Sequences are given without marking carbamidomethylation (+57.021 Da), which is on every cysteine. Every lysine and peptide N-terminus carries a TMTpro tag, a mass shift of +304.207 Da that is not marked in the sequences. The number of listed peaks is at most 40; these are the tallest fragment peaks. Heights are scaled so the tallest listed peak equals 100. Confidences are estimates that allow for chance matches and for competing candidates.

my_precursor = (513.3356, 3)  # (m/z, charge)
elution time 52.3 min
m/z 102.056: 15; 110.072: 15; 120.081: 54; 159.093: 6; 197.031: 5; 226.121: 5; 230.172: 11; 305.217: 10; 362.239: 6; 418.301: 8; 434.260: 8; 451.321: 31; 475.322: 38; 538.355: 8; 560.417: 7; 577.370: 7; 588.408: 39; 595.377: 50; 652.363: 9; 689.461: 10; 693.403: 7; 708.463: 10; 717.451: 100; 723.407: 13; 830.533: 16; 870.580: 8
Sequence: GIIELLGSK
Reliability: 99%
Elemental formula: C58[13C]14H126N12[15N]4O19
Theoretical neutral mass: 1536.9736 Da
Error: +7.4 ppm
Intensity explained: 68%
Species: Mus musculus
Order taken from the database: none
Fragment annotation: 717.451 -> b4; 595.377 -> y3; 588.408 -> b3; 475.322 -> b2; 451.321 -> y1; 830.533 -> b5; 102.056 -> immonium E; 305.217 -> whole tag; 708.463 -> y4; 538.355 -> y2; 560.417 -> a3; 577.370 -> y3-H2O; 362.239 -> b1

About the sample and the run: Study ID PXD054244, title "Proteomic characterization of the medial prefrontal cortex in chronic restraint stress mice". Material from Mus musculus was analysed. Conditions of this sample: material: medial prefrontal cortex. The enzyme used for digestion was trypsin. MS/MS acquired on Orbitrap Fusion Lumos.